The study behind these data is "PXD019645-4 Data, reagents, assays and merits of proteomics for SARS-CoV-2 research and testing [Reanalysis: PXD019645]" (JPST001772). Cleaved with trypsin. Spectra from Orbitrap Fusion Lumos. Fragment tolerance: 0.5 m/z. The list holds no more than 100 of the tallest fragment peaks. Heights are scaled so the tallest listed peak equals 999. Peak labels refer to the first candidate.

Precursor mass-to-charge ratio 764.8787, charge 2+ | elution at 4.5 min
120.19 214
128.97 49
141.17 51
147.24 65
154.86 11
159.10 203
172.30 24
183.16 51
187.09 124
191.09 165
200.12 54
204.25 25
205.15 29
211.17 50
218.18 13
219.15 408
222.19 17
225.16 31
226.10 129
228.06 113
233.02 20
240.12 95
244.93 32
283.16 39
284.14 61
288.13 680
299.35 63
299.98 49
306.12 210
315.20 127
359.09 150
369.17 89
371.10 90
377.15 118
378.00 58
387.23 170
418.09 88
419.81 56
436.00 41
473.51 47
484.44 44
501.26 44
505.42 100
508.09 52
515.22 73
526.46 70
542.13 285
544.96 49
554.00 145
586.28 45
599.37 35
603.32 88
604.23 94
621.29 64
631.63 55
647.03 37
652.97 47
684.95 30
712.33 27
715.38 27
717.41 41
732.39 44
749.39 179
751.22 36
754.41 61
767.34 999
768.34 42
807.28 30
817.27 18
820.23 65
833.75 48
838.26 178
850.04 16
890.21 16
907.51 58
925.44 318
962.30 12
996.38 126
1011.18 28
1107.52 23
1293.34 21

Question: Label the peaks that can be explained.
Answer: y2 +HK = 284.14, y3 +S = 371.10, y5 +GN = 542.13, y7 +PQ = 767.34, y8 +A = 838.26, y8^2 = 419.81, y9 +S = 925.44, y10 +A = 996.38, b2 +FA = 219.15, b3 +S = 306.12, b6 +VQA = 604.23, y1-H2O = 128.97, y7-H2O = 749.39, y11-NH3 = 1107.52, y12-H2O^2 = 603.32, b3-H2O = 288.13, b4-H2O = 387.23, b5-H2O = 515.22, b6-H2O = 586.28, a2 = 191.09, a4 = 377.15, y7 iso1 = 768.34

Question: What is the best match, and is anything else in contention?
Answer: FASVQASAPQGNSHK (prob. 99%)